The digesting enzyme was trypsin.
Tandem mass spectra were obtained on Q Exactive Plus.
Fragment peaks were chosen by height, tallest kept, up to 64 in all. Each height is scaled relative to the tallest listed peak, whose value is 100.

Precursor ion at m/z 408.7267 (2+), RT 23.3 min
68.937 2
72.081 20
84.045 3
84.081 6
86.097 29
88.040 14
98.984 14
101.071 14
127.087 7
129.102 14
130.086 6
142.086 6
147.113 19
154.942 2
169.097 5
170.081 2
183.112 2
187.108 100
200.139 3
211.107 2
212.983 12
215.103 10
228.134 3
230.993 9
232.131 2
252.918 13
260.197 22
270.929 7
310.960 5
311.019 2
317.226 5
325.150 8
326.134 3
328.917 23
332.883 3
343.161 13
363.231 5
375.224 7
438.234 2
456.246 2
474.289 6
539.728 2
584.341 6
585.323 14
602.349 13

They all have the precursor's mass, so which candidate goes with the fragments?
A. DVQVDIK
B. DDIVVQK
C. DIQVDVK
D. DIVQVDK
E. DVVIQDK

A. b and y ions matched in the spectrum: 7 for A, 1 for B, 2 for C, 2 for D and 3 for E.

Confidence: 99%
Fragment assignments: immonium V 72.081; immonium Q-NH3 84.045; immonium K-NH3 84.081; immonium L/I 86.097; a1 88.040; immonium Q 101.071; y1-H2O 129.102; y1-NH3 130.086; y1 147.113; a2 187.108; int. VQ-CO 200.139; b2 215.103; int. VQ 228.134; y2 260.197; b3-H2O 325.150; b3-NH3 326.134; b3 343.161; y3 375.224; int. QVDI 456.246; y4 474.289; y5-H2O 584.341; y5-NH3 585.323; y5 602.349